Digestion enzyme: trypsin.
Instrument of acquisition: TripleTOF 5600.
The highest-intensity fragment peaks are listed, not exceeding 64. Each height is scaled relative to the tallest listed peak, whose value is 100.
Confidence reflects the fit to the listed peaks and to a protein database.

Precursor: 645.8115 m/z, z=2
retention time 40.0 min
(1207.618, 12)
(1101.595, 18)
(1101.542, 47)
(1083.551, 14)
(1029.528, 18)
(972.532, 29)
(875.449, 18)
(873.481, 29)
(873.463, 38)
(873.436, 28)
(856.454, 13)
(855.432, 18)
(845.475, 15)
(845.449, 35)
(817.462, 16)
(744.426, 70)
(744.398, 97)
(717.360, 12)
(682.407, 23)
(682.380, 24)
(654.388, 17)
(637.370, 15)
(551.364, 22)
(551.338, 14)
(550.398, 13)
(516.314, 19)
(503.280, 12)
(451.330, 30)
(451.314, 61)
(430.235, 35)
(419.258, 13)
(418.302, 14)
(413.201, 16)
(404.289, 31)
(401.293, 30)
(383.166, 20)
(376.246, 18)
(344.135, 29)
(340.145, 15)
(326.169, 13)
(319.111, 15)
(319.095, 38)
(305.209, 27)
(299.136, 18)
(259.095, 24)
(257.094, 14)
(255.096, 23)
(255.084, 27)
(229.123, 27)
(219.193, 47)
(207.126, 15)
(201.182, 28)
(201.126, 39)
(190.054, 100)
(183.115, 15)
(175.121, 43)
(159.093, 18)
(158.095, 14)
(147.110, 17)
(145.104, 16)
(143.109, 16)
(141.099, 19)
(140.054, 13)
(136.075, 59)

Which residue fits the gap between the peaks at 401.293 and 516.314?
The gap comes to 115.021. The residue that fits is aspartate (D), residue mass 115.027.

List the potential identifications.
(+42.01)-M(+15.99)EVEPMDLLR
Certainty: 0.99

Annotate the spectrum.
190.05,b1
744.40,y6
1101.54,y9
175.12,y1
319.10,b2
873.46,y7
401.29,y3
972.53,y8
255.10,b2-CH4SO
516.31,y4
855.43,y7-H2O
158.10,y1-NH3
1083.55,y9-H2O
326.17,internal-VEP

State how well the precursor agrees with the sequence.
Computed m/z 645.8071, giving +6.9 ppm error.

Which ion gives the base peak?
For m/z 190.054, the assignment is b1: the first residue (M), charge 1+.

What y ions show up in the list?
y1, y3, y4, y6, y7, y8 and y9.